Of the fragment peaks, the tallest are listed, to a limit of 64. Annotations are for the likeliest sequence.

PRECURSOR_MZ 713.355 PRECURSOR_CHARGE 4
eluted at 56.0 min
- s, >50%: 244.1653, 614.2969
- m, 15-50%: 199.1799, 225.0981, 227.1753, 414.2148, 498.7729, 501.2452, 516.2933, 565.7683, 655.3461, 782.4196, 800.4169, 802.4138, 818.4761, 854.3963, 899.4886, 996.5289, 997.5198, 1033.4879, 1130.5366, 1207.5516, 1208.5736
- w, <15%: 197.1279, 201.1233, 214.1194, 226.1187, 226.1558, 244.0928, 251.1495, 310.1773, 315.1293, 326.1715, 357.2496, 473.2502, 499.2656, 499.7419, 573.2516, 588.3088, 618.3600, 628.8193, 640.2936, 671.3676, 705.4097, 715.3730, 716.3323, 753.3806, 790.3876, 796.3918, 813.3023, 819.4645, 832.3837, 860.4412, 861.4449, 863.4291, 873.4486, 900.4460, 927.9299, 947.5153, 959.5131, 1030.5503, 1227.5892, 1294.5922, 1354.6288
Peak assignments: 226.1558 [y2-H2O], 244.1653 [y2], 315.1293 [NEA internal], 326.1715 [PVE internal], 357.2496 [y3], 414.2148 [b3], 473.2502 [a4], 498.7729 [y9++], 501.2452 [b4], 614.2969 [y16+++], 640.2936 [PVENEA internal], 671.3676 [y6], 782.4196 [b7], 800.4169 [y7], 854.3963 [b15++], 899.4886 [y8], 927.9299 [b16++], 996.5289 [y9], 1208.5736 [b11-H2O]
First choice: IYHSPLAIDTDHSQEFPVENEALPK (good, 90%)
Calculated mass: 2849.3872 Da
Protein's organism: Ovis aries

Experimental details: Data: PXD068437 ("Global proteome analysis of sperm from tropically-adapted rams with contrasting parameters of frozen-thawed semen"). The sample was prepared from Ovis aries. Recorded for this sample: strain: hair sheep. enzyme=trypsin. Note that the instrument was Q Exactive Plus.